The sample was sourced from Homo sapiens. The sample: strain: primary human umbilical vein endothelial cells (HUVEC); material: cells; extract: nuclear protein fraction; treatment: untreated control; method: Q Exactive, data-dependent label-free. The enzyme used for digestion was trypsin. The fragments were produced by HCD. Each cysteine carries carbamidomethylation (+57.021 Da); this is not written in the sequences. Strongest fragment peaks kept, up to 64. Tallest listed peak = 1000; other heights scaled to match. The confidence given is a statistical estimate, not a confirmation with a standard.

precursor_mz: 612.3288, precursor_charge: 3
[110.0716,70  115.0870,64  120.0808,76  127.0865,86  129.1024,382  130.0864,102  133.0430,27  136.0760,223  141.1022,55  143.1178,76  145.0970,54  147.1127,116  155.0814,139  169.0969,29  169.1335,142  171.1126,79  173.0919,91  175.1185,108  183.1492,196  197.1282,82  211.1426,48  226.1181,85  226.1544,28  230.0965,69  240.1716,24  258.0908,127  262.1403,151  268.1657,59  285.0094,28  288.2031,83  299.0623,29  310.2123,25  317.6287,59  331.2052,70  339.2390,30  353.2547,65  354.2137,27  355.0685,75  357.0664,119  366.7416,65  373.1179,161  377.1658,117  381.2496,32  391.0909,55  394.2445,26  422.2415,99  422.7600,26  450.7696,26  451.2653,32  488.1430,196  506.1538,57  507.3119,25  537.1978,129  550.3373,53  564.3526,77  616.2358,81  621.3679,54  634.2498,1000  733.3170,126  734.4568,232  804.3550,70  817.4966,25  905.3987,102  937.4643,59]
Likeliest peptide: IGPIKPAGPVTAVPCDDK (confidence 99%)
PTMs: only the fixed ones; Calculated monoisotopic mass: 1833.9659 Da; Protein: Tudor domain-containing protein 3 (TDRD3, Q9H7E2); Position in protein: 507-524
Fragment ions:
int(GP-CO): 127.0865
y1-H2O: 129.1024
y1-NH3: 130.0864
C(cam) immonium: 133.0430
int(PA-CO): 141.1022
a2: 143.1178
int(TA-CO): 145.0970
y1: 147.1127
int(GP): 155.0814
int(PA): 169.0969
int(PV-CO): 169.1335
b2: 171.1126
int(TA): 173.0919
int(PI-CO): 183.1492
int(PV): 197.1282
int(PI): 211.1426
int(PAG): 226.1181
int(KP): 226.1544
int(PC-CO): 230.0965
a3: 240.1716
int(PC): 258.0908
y2: 262.1403
b3: 268.1657
y5 2+: 317.6287
int(PIK): 339.2390
a4: 353.2547
int(KPAG): 354.2137
int(PCD): 373.1179
y3: 377.1658
b4: 381.2496
int(CDD): 391.0909
int(PAGPV): 422.2415
int(PCDD): 488.1430
b11-H2O 2+: 507.3119
y4: 537.1978
int(PIKPAG): 564.3526
y5-H2O: 616.2358
y5: 634.2498
y6: 733.3170
b8: 734.4568
y7: 804.3550
y8: 905.3987